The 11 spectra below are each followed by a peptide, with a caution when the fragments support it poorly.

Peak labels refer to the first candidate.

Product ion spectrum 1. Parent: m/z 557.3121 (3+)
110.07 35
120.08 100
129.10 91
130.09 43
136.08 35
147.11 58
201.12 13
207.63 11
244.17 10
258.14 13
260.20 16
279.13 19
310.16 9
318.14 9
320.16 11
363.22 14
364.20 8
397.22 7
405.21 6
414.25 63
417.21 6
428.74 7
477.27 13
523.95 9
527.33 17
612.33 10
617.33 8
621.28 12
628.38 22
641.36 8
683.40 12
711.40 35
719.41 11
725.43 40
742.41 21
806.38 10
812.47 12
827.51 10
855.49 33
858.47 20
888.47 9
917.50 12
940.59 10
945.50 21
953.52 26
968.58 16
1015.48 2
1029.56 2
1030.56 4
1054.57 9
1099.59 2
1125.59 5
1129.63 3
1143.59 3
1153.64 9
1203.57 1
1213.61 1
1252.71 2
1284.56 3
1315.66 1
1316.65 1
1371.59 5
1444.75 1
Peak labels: 414.25 [y4]; 207.63 [y4²⁺]; 527.33 [y5 +L]; 628.38 [y6 +T]; 725.43 [y7 +P]; 363.22 [y7²⁺]; 812.47 [y8 +S]; 612.33 [b3 +RK[Biotin]T]; 711.40 [b4 +V]; 858.47 [b5 +F]; 945.50 [b6 +S]; 1143.59 [b8 +PT]; 397.22 [y4-NH3]; 1125.59 [b8-H2O]; 683.40 [a4]; 917.50 [a6]; 120.08 [imm. F]
Rank 1: RK[Biotin]TVFSPTLPAAR (90%)

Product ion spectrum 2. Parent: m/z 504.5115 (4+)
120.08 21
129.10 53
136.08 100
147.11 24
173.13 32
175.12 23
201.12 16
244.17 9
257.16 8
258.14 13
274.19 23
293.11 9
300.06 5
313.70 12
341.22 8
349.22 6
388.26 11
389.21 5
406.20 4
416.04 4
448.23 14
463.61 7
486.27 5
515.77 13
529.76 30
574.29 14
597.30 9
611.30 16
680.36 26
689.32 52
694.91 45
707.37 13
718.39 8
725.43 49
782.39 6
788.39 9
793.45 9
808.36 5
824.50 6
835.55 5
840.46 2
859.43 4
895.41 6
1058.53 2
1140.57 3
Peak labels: 147.11 [y1 +K]; 388.26 [y3 +LQ]; 680.36 [y5 +YE]; 793.45 [y6 +I]; 129.10 [b2²⁺ +KK]; 448.23 [b7²⁺]; 529.76 [b8²⁺ +Y]; 611.30 [b9²⁺ +Y]; 257.16 [y2-H2O]; 258.14 [y2-NH3]; 406.20 [internal-IYE]; 136.08 [imm. Y]
Rank 1: KKNHVC[Carbamidomethyl]QYYIYELQK with an M+1 precursor (99%)

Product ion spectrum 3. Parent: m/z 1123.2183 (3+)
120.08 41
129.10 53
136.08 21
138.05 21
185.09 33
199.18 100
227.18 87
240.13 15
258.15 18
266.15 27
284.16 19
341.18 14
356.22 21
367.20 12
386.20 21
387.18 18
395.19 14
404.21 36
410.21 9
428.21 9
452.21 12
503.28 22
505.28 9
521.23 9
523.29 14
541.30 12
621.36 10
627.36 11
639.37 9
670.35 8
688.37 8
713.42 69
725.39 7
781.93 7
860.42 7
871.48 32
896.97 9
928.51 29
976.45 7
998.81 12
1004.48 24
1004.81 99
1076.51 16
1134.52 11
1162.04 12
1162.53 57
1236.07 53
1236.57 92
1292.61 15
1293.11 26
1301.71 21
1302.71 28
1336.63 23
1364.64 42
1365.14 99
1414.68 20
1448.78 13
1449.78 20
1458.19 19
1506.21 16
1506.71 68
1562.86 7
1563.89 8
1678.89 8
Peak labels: 404.21 [y3 +QEK]; 503.28 [y4 +V]; 713.42 [y6 +PL]; 1302.71 [y12]; 1449.78 [y13 +F]; 725.39 [y13²⁺]; 1562.86 [y14 +L]; 781.93 [y14²⁺]; 896.97 [y16²⁺ +DD]; 1076.51 [y19²⁺ +DED]; 1162.53 [y21²⁺ +GD]; 1236.07 [y22²⁺ +F]; 1292.61 [y23²⁺ +L]; 1364.64 [y25²⁺ +GS]; 1506.21 [y28²⁺ +PSV]; 1004.48 [y28³⁺]; 227.18 [b2 +LL]; 356.22 [b3 +E]; 639.37 [b6 +PSV]; 129.10 [y1-H2O]; 258.15 [y2-H2O]; 386.20 [y3-H2O]; 387.18 [y3-NH3]; 621.36 [b6-H2O]; 199.18 [a2]; 185.09 [internal-PS]; 266.15 [internal-PSV-H2O]; 284.16 [internal-PSV]; 428.21 [internal-PSVGS]; 541.30 [internal-PSVGSL]; 120.08 [imm. F]; 1004.81 [y28³⁺ isotope]; 1236.57 [y22²⁺ isotope]; 1293.11 [y23²⁺ isotope]; 1365.14 [y25²⁺ isotope]; 1506.71 [y28²⁺ isotope]
Rank 1: LLEPSVGSLFGDDEDDDLFSSAKSQ[Deamidated]PLVQEK with an M+1 precursor (65%) or LLEPSVGSLFGDDEDDDLFSSAKSQPLVQEK with an M+2 precursor (25%)
The extra dalton could be deamidation or an isotope peak.

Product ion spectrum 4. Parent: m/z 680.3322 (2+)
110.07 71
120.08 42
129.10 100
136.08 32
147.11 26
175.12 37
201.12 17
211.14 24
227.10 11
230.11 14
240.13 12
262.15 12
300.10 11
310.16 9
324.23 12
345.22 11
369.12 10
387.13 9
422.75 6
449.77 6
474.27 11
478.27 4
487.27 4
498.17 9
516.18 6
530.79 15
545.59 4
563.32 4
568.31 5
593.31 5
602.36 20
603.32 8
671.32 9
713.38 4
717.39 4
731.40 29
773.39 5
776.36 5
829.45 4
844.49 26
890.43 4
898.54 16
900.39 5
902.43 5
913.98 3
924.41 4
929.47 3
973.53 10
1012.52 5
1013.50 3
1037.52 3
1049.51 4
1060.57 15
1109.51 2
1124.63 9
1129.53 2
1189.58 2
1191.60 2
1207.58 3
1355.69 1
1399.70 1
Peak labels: 175.12 [y1 +R]; 345.22 [y3 +GL]; 474.27 [y4 +E]; 602.36 [y5 +K]; 731.40 [y6 +E]; 844.49 [y7 +L]; 422.75 [y7²⁺]; 973.53 [y8 +E]; 487.27 [y8²⁺]; 1060.57 [y9 +S]; 530.79 [y9²⁺]; 300.10 [b3 +C[Pyro-carbamidomethyl]GV]; 387.13 [b4 +S]; 516.18 [b5 +E]; 478.27 [y8-H2O²⁺]; 369.12 [b4-H2O]; 498.17 [b5-H2O]; 671.32 [precursor-H2O²⁺]
Rank 1: C[Pyro-carbamidomethyl]GVSELEKEGLR (70%)

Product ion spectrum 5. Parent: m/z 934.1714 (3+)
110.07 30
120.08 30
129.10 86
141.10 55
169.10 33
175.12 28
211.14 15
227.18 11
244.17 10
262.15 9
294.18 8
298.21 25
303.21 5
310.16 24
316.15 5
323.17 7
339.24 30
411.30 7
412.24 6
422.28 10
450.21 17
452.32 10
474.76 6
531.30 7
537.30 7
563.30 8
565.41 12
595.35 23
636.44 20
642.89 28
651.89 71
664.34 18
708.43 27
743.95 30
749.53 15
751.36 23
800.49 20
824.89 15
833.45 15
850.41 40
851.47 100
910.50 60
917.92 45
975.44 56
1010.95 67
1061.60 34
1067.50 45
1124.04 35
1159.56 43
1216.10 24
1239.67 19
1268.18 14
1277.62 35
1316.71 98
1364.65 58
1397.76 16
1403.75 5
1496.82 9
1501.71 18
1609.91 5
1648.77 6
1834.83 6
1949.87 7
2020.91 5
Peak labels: nothing assigned
Rank 1: none found

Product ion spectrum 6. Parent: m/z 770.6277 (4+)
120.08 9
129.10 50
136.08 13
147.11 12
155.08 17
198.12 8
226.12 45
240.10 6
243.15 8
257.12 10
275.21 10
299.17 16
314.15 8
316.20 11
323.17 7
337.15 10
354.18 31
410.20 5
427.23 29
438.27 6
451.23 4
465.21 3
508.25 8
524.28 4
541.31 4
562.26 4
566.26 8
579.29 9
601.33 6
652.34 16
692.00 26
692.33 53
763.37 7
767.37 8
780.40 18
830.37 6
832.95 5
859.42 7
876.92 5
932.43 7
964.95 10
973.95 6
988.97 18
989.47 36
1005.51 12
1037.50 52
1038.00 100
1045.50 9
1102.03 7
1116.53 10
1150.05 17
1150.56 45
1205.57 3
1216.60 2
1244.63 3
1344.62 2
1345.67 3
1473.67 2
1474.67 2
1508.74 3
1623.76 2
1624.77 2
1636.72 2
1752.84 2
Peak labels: 147.11 [y1 +K]; 275.21 [y2 +K]; 438.27 [y3 +Y]; 601.33 [y4 +Y]; 859.42 [y6 +EE]; 1045.50 [y7 +W]; 1116.53 [y8 +A]; 1244.63 [y9 +K]; 1345.67 [y10 +T]; 1508.74 [y11 +Y]; 1623.76 [y12 +D]; 988.97 [y15²⁺ +PQQ]; 1037.50 [y16²⁺ +P]; 692.00 [y16³⁺]; 1150.05 [y19²⁺ +PGA]; 299.17 [b3 +IGQ]; 427.23 [b4 +Q]; 524.28 [b5 +P]; 652.34 [b6 +Q]; 780.40 [b7 +Q]; 1005.51 [b10 +PGA]; 129.10 [y1-H2O]; 1205.57 [y20-NH3²⁺]; 410.20 [b4-NH3]; 763.37 [b7-NH3]; 1102.03 [b20-NH3²⁺]; 226.12 [internal-PGA]; 314.15 [internal-GQQ]; 323.17 [internal-PPQ]; 354.18 [internal-QQP]; 451.23 [internal-PQQP]; 508.25 [internal-PQQPG]; 566.26 [internal-PPQQD]; 579.29 [internal-PQQPGA]; 136.08 [imm. Y]; 692.33 [y16³⁺ isotope]; 989.47 [y15²⁺ isotope]; 1038.00 [y16²⁺ isotope]; 1150.56 [y19²⁺ isotope]; 1624.77 [y12 isotope]
Rank 1: IGQQPQQPGAPPQQDYTKAWEEYYKK with an M+1 precursor (85%)

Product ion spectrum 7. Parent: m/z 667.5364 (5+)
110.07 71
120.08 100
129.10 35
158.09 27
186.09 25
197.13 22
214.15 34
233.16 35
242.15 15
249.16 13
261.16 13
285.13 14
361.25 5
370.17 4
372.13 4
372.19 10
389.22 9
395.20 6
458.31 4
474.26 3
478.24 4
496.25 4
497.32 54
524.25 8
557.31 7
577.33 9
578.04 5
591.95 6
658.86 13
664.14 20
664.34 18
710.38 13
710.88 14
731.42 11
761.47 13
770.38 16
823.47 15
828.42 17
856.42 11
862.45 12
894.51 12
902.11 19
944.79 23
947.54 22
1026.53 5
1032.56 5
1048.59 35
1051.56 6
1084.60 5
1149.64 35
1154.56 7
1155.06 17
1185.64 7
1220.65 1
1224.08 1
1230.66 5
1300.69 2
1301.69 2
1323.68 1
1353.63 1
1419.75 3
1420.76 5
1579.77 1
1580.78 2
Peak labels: 497.32 [y4]; 249.16 [y4²⁺]; 1084.60 [y9]; 1185.64 [y10 +T]; 1419.75 [y12 +PH]; 710.38 [y12²⁺]; 1579.77 [y13 +C[Carbamidomethyl]]; 1154.56 [y19²⁺]; 242.15 [b2 +QL]; 389.22 [b3 +F]; 158.09 [y1-NH3]; 372.19 [b3-NH3]; 1353.63 [b23-NH3²⁺]; 214.15 [a2]; 372.13 [internal-PC[Carbamidomethyl]N]; 395.20 [internal-GSLH]; 110.07 [imm. H]; 120.08 [imm. F]; 710.88 [y12²⁺ isotope]; 1155.06 [y19²⁺ isotope]; 1420.76 [y12 isotope]; 1580.78 [y13 isotope]
Rank 1: QLFLEGSLHPC[Carbamidomethyl]NILMC[Carbamidomethyl]PHTC[Carbamidomethyl]VTNLPKPR with an M+1 precursor (90%)

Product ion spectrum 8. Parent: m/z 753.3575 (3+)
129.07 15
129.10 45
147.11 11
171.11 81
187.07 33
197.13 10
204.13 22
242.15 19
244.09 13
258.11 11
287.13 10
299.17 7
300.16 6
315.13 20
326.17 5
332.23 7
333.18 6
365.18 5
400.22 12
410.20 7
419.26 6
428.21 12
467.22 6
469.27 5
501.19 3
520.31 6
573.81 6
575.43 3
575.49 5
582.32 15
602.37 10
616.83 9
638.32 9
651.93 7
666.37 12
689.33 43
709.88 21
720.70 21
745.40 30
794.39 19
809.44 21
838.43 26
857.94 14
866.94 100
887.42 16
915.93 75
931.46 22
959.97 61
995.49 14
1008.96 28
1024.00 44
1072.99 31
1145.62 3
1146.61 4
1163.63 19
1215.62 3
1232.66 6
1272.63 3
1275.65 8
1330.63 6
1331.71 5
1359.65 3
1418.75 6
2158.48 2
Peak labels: 147.11 [y1 +K]; 204.13 [y2 +G]; 332.23 [y3 +K]; 419.26 [y4 +S]; 520.31 [y5 +T]; 809.44 [y8 +TST]; 469.27 [y9²⁺ +K]; 1163.63 [y11 +PE]; 582.32 [y11²⁺]; 1330.63 [y12 +S[Phospho]]; 794.39 [y15²⁺ +ASV]; 887.42 [y17²⁺ +GE]; 915.93 [y18²⁺ +G]; 1008.96 [y20²⁺ +GE]; 1072.99 [y22²⁺ +GA]; 171.11 [b2 +LG]; 242.15 [b3 +A]; 299.17 [b4 +G]; 428.21 [b5 +E]; 129.10 [y1-H2O]; 1145.62 [y11-H2O]; 1146.61 [y11-NH3]; 573.81 [y11-NH3²⁺]; 1232.66 [y12-H3PO4]; 616.83 [y12-H3PO4²⁺]; 1331.71 [y13-H3PO4]; 666.37 [y13-H3PO4²⁺]; 1418.75 [y14-H3PO4]; 709.88 [y14-H3PO4²⁺]; 745.40 [y15-H3PO4²⁺]; 838.43 [y17-H3PO4²⁺]; 866.94 [y18-H3PO4²⁺]; 931.46 [y19-H3PO4²⁺]; 959.97 [y20-H3PO4²⁺]; 995.49 [y21-H3PO4²⁺]; 1024.00 [y22-H3PO4²⁺]; 410.20 [b5-H2O]; 467.22 [b6-H2O]; 400.22 [a5]; 720.70 [precursor-H3PO4³⁺]; 129.07 [internal-GA]; 187.07 [internal-GE]; 244.09 [internal-GEG]; 258.11 [internal-AGE]; 315.13 [internal-GAGE]
Rank 1: LGAGEGGEASVS[Phospho]PEKTSTTSKGK (99%)

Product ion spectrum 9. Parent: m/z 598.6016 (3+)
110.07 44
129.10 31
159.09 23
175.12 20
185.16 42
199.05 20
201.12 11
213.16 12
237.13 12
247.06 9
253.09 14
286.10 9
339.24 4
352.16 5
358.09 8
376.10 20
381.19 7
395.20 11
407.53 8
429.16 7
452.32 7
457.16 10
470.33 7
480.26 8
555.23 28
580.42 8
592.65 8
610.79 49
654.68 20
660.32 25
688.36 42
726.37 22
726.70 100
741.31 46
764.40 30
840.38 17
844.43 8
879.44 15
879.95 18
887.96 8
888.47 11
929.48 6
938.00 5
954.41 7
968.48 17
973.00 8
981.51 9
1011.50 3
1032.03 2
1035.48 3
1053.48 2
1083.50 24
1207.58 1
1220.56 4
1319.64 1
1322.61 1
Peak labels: 175.12 [y1 +R]; 395.20 [y3 +GY]; 555.23 [y4 +C[Carbamidomethyl]]; 741.31 [y5 +W]; 840.38 [y6 +V]; 968.48 [y7 +K]; 1083.50 [y8 +D]; 1220.56 [y9 +H]; 610.79 [y9²⁺]; 1319.64 [y10 +V]; 660.32 [y10²⁺]; 376.10 [b3 +C[Pyro-carbamidomethyl]MT]; 954.41 [b8]; 1053.48 [b9 +V]; 358.09 [b3-H2O]; 457.16 [b4-H2O]; 1035.48 [b9-H2O]; 247.06 [a2]; 201.12 [internal-TV]; 237.13 [internal-VH]; 253.09 [internal-HD]; 352.16 [internal-VHD]; 381.19 [internal-HDK]; 480.26 [internal-VHDK]; 110.07 [imm. H]; 159.09 [imm. W]
Rank 1: C[Pyro-carbamidomethyl]MTVVHDKVWC[Carbamidomethyl]GYR (70%)

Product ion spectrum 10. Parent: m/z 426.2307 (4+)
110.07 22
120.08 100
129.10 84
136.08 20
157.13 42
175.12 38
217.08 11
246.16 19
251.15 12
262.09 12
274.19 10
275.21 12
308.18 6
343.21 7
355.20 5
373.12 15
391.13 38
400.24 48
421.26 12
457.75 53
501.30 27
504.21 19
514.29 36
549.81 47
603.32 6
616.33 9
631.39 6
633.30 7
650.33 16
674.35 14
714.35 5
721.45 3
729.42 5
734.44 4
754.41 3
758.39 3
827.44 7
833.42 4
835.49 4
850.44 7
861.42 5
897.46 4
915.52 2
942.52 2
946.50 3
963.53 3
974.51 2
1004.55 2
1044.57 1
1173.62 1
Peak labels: 175.12 [y1 +R]; 308.18 [y4²⁺ +HFR]; 400.24 [y6²⁺ +AL]; 457.75 [y7²⁺ +D]; 514.29 [y8²⁺ +I]; 549.81 [y9²⁺ +A]; 262.09 [b2 +C[Carbamidomethyl]T]; 391.13 [b3 +E]; 504.21 [b4 +I]; 897.46 [y7-NH3]; 373.12 [b3-H2O]; 110.07 [imm. H]; 120.08 [imm. F]
Rank 1: C[Carbamidomethyl]TEIVAIDALHFRR with an M+1 precursor (90%)

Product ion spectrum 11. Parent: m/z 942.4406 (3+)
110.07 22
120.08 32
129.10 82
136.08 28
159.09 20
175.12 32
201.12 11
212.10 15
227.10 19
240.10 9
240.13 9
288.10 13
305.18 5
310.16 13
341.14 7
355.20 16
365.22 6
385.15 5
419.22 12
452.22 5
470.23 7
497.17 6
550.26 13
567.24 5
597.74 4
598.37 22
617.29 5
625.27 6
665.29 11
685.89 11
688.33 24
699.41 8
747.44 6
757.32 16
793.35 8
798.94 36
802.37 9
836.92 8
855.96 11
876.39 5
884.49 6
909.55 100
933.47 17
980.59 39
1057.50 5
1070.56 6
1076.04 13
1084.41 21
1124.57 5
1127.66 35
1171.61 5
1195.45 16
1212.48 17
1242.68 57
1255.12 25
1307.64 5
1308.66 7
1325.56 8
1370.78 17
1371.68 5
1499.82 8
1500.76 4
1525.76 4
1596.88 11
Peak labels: 419.22 [y4]; 550.26 [y5 +M]; 665.29 [y6 +D]; 793.35 [y7 +Q]; 1084.41 [y9 +C[Carbamidomethyl]M]; 1212.48 [y10 +Q]; 1325.56 [y11 +I]; 884.49 [b8]; 1070.56 [b9 +W]; 1171.61 [b10 +T]; 1371.68 [b12 +AE]; 129.10 [y1-H2O]; 1195.45 [y10-NH3]; 597.74 [y10-H2O²⁺]; 159.09 [imm. W]
Rank 1: VKSVNLDQWTAEQIQC[Carbamidomethyl]MQDMGNTK with an M+1 precursor (90%)

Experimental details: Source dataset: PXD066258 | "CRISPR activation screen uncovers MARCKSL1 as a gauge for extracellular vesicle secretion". The origin of the sample is Homo sapiens. The digestion used trypsin. Fragmentation method: HCD.